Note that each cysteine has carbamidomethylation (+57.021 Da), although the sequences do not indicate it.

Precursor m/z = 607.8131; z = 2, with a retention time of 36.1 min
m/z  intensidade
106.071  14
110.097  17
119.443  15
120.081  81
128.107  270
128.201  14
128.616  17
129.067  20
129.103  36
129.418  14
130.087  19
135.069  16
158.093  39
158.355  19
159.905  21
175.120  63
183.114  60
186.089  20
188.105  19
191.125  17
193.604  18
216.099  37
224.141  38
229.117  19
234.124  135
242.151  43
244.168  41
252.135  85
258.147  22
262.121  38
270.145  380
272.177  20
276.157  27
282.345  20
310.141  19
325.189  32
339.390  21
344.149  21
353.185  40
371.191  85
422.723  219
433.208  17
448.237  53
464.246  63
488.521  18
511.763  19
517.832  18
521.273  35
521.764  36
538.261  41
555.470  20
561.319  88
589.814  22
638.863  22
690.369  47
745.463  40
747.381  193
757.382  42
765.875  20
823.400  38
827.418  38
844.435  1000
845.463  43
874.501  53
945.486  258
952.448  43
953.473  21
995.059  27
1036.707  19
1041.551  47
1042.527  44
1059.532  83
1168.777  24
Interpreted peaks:
y1+ 175.120
y3+ 448.237
y4+ 561.319
y5+ 690.369
y6+ 747.381
y7+ 844.435
y7++ 422.723
y8+ 945.486
y9+ 1059.532
b2+ 270.145
b3+ 371.191
y1-NH3+ 158.093
y7-NH3+ 827.418
y8-H2O++ 464.246
b2-H2O+ 252.135
b3-H2O+ 353.185
a1+ 128.107
a2+ 242.151
int NT-CO 188.105
int NT 216.099
Leading candidate: (ac)-LNTPGELCIR 0.99
Precursor mass error: -0.7 ppm; Explained intensity: 66%; Species: Homo sapiens; Order taken from the database: C8-I9

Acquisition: Source species: Homo sapiens. Proteolysis: trypsin. Fragment ions were generated by HCD.